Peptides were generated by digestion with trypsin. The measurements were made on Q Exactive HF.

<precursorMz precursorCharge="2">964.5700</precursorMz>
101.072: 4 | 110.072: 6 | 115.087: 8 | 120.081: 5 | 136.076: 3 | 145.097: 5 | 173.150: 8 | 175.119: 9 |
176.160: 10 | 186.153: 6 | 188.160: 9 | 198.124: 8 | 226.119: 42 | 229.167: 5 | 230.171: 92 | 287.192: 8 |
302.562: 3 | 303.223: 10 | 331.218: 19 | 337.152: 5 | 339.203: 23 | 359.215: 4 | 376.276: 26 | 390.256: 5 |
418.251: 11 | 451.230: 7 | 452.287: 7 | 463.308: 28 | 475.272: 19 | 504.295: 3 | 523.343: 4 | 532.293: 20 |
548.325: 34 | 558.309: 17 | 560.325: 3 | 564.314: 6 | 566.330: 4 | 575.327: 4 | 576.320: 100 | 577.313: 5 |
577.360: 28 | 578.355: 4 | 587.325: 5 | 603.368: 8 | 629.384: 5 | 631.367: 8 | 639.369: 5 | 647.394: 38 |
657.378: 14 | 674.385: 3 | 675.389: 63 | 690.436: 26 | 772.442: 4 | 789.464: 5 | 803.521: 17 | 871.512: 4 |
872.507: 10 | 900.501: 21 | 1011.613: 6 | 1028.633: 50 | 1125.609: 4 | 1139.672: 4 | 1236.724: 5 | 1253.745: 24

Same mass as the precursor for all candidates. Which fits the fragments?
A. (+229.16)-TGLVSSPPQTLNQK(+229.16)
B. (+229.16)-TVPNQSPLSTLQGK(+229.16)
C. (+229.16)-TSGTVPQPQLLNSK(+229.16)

Candidate C. Series b and y, matched ions: 3 for A, 2 for B and 14 for C.

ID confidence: confident
Explained peaks: immonium Q 101.072, int(PQ-CO) 198.124, int(PQ) 226.119, intact tag 230.171, a1 303.223, b1 331.218, int(PQL) 339.203, y1 376.276, a2 390.256, b2 418.251, int(PQPQ) 451.230, int(PQLL) 452.287, y2 463.308, b3 475.272, a4 548.325, b4-H2O 558.309, y3-NH3 560.325, int(PQPQL) 564.314, int(PQLLN) 566.330, b4 576.320, a5 647.394, b5-H2O 657.378, b5 675.389, y4 690.436, b6 772.442, y5 803.521, a7 872.507, b7 900.501, y7-NH3 1011.613, y7 1028.633, b9 1125.609, y8-NH3 1139.672, y9-NH3 1236.724, y9 1253.745